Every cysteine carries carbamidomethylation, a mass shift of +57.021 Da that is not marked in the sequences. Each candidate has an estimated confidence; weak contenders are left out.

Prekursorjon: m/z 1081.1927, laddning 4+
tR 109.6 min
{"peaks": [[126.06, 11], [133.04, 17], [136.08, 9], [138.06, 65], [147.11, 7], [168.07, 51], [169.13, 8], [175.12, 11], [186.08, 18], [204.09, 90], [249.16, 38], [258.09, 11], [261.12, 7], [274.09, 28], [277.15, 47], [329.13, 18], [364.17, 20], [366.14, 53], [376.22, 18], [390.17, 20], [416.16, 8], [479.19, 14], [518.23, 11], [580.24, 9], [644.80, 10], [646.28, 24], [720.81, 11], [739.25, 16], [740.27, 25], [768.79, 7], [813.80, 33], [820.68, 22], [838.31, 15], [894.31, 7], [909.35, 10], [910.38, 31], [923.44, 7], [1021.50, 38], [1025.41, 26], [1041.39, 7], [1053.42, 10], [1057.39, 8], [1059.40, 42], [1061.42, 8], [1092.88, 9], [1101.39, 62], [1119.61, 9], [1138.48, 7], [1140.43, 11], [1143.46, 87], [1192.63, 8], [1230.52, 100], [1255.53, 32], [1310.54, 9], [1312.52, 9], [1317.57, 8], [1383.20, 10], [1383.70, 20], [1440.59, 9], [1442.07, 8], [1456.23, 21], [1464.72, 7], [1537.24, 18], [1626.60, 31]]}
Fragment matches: y1 175.12; y5 739.25; y6 838.31; y7 909.35; y9 1143.46; y17^2 1053.42; y19^2 1138.48; y21^2 1230.52; y21^3 820.68; y22^2 1310.54; b9 1059.40; b11 1255.53; b12 1312.52; b13 1440.59; b13^2 720.81; b9-18 1041.39; imm. C(cam) 133.04
Best match: IGCDQHTSCPVGQTCCPSLGGSWACCQLPHAVCCEDR isolated at M+1 (confidence 90%)
Formula: C171H266N56O60S8; Intensity explained: 29%; Bonds covered: 13 of 36; Protein's organism: Homo sapiens; Order taken from the database: I1-C9, P10-V11, T14-C15, P17-S18, L19-G20, G21-L28, P29-H30, C33-D36

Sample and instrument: The origin of the sample is Homo sapiens. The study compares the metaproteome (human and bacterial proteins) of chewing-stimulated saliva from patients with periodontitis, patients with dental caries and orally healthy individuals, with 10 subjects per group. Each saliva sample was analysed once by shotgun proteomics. Experimental condition: material: stimulated saliva; extract: LysC and trypsin digest; method: nano-LC C18 reversed phase, Q Exactive HF, top12 DDA HCD. Fragmentation used: HCD.